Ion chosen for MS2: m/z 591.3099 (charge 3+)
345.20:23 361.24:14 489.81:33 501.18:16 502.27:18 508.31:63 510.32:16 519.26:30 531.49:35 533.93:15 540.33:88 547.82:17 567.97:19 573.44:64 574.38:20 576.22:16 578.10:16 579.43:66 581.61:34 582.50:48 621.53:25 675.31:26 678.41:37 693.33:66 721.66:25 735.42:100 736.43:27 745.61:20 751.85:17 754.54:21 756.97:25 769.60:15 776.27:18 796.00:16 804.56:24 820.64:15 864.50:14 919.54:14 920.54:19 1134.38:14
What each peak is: 361.24 [y3], 508.31 [y4], 621.53 [y5], 678.41 [y6], 735.42 [y7], 864.50 [y8], 489.81 [y9²⁺], 540.33 [y10²⁺], 754.54 [y14²⁺], 693.33 [b6], 519.26 [b9²⁺], 547.82 [b10²⁺], 756.97 [b14²⁺], 745.61 [y14-H2O²⁺], 796.00 [y15-H2O²⁺], 675.31 [b6-H2O], 510.32 [b9-H2O²⁺], 804.56 [b15-H2O²⁺], 576.22 [b5-H2O or b11²⁺], 736.43 [y7 13C]
Plausible peptides:
* YTTLDVTNEGGIFTIK, probability 0.99
Modifications: none; Chemical formula: C80H126N18O27; Calculated monoisotopic mass: 1770.9040 Da; Error: +2.2 ppm; Backbone bonds with an ion: 10 of 15; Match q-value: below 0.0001; Observed mass: 1770.908 Da; Order taken from the database: Y1-T2, T3-V6, I15-K16

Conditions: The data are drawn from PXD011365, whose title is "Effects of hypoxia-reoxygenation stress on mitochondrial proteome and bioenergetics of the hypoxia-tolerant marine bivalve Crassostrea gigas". Derived from Magallana gigas. Sample details: material: gill mitochondria; extract: phosphoprotein-enriched mitochondrial proteins. Proteolysis was carried out with trypsin. Fragment masses are of low resolution, good to about 0.5 m/z.